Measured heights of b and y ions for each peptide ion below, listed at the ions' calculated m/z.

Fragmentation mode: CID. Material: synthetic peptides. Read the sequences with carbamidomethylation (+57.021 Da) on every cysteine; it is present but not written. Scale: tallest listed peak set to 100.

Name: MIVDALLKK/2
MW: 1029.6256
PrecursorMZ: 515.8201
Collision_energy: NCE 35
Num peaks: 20
147.113 1 y1
245.132 27 b2
251.192 1 y4²⁺
275.208 3 y2
286.710 1 y5²⁺
344.200 4 b3
344.224 4 y6²⁺
388.292 3 y3
393.758 10 y7²⁺
450.300 9 y8²⁺
459.227 10 b4
501.376 3 y4
530.264 1 b5
572.413 22 y5
643.348 5 b6
687.440 27 y6
756.432 7 b7
786.508 100 y7
884.527 2 b8
899.592 8 y8

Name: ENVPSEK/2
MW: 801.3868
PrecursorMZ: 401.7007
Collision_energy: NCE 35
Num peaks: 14
147.113 2 y1
230.624 1 y4²⁺
244.093 2 b2
276.155 2 y2
280.158 2 y5²⁺
337.179 1 y6²⁺
343.161 2 b3
363.187 6 y3
440.214 1 b4
460.240 100 y4
527.246 1 b5
559.309 5 y5
656.289 1 b6
673.352 1 y6

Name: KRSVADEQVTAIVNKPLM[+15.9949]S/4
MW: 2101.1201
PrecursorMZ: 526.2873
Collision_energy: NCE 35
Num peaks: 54
157.773 1 b4³⁺
181.452 1 b5³⁺
236.156 1 b4²⁺
253.085 1 y2
262.808 1 b7³⁺
285.203 1 b2
296.162 1 y5²⁺
305.495 1 b8³⁺
329.188 2 b6²⁺
338.517 1 b9³⁺
353.184 2 y6²⁺
366.169 4 y3
372.200 3 b10³⁺
372.235 3 b3
393.709 6 b7²⁺
395.879 4 b11³⁺
402.718 13 y7²⁺
433.574 25 b12³⁺
457.738 2 b8²⁺
459.260 4 y8²⁺
463.222 8 y4
466.596 42 b13³⁺
471.304 1 b4
504.611 6 b14³⁺
507.272 22 b9²⁺
542.341 2 b5
545.302 1 y10²⁺
547.309 10 b15³⁺
557.796 6 b10²⁺
579.660 1 b16³⁺
591.317 5 y5
593.315 38 b11²⁺
594.836 4 y11²⁺
617.355 23 b17³⁺
649.857 100 b12²⁺
657.368 2 b6
658.682 4 y18³⁺
666.366 29 b18³⁺
699.391 19 b13²⁺
705.360 29 y6
723.387 2 y13²⁺
756.412 7 b14²⁺
786.410 5 b7
804.428 10 y7
816.419 1 y15²⁺
820.460 1 b15²⁺
909.469 1 y17²⁺
914.469 1 b8
917.512 1 y8
925.528 1 b17²⁺
987.520 1 y18²⁺
988.550 1 y9
1013.537 1 b9
1089.597 1 y10

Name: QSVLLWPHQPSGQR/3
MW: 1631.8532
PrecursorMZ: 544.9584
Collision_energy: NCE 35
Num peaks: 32
175.119 2 y1
216.098 4 b2
224.119 1 y4²⁺
272.646 2 y5²⁺
303.178 1 y2
315.166 5 b3
336.675 1 y6²⁺
360.199 2 y3
405.204 83 y7²⁺
428.250 3 b4
447.231 3 y4
453.731 100 y8²⁺
481.266 3 b8²⁺
541.334 1 b5
544.284 16 y5
545.296 2 b9²⁺
546.770 2 y9²⁺
603.312 66 y10²⁺
637.338 1 b11²⁺
659.854 28 y11²⁺
665.849 2 b12²⁺
672.342 16 y6
709.389 40 y12²⁺
727.414 2 b6
729.878 1 b13²⁺
752.905 7 y13²⁺
809.401 6 y7
824.466 1 b7
906.454 4 y8
961.525 1 b8
1089.584 1 b9
1092.533 1 y9